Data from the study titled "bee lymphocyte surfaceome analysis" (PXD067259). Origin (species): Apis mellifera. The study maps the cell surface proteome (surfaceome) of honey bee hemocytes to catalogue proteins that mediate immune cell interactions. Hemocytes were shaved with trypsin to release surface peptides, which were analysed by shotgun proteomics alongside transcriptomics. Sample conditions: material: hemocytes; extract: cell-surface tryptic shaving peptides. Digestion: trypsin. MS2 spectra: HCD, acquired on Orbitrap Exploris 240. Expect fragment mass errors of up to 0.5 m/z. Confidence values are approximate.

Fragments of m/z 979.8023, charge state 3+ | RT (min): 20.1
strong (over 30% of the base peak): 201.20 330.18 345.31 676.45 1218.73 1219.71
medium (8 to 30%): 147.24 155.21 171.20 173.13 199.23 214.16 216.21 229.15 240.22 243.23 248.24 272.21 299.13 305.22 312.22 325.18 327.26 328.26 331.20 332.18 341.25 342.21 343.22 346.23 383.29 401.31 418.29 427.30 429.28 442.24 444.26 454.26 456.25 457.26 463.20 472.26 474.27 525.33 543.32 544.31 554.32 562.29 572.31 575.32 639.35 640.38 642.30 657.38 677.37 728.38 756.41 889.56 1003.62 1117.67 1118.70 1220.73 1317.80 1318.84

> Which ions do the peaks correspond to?
| m/z | ion |
|---|---|
| 147.24 | y(1) |
| 248.24 | y(2) |
| 345.31 | y(3) |
| 474.27 | y(4) |
| 575.32 | y(5) |
| 676.45 | y(6) |
| 889.56 | y(8) |
| 1003.62 | y(9) |
| 1117.67 | y(10) |
| 1218.73 | y(11) |
| 1317.80 | y(12) |
| 201.20 | b(2) |
| 330.18 | b(3) |
| 401.31 | b(4) |
| 472.26 | b(5) |
| 543.32 | b(6) |
| 657.38 | b(7) |
| 327.26 | y(3)-H2O |
| 312.22 | b(3)-H2O |
| 383.29 | b(4)-H2O |
| 454.26 | b(5)-H2O |
| 525.33 | b(6)-H2O |
| 639.35 | b(7)-H2O |
| 444.26 | a(5) |
| 173.13 | a(2) or y(3)^2+ |
| 544.31 | b(6) iso1 |
| 677.37 | y(6) iso1 |
| 1118.70 | y(10) iso1 |
| 1219.71 | y(11) iso1 |
| 1318.84 | y(12) iso1 |

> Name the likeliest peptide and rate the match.
AEEAAANTTNTAVSTSTVTNNNVTTEPTK, probability 0.99

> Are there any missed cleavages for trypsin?
No missed sites.

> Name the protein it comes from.
Transcription elongation regulator 1 isoform X1 (409045, A0A7M7GW93), residues 465 to 493.

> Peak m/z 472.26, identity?
Ion b(5) is the peak at m/z 472.26: the first 5 residues (AEEAA), charge 1+.